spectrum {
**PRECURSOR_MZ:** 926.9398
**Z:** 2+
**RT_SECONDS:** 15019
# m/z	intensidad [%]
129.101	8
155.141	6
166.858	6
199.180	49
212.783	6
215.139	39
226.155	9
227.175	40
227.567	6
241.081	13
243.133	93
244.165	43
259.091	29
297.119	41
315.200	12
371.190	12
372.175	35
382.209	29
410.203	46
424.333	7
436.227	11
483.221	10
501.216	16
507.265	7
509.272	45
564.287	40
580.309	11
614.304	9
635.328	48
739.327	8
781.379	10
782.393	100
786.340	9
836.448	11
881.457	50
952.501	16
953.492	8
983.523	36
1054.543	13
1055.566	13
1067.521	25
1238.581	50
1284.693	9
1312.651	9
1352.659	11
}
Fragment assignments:
- 436.227: y(3)
- 507.265: y(4)
- 564.287: y(5)
- 635.328: y(6)
- 782.393: y(7)
- 881.457: y(8)
- 952.501: y(9)
- 1067.521: y(10)
- 1352.659: y(13)
- 243.133: b(2)
- 372.175: b(3)
- 501.216: b(4)
- 614.304: b(5)
- 786.340: b(7)
- 215.139: a(2)
- 241.081: internal-EE-H2O
- 259.091: internal-EE
Top candidate: IEEELGDN[Deamidated]AVFAGANFR - 40%
Neutral mass: 1851.865 Da

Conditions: The analysed material came from Trichoplax sp. H2. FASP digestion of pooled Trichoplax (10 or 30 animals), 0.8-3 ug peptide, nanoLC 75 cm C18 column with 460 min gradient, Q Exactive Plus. Recorded for this sample: material: whole animals. Peptides were produced with trypsin as the protease. Fragmentation was carried out by HCD.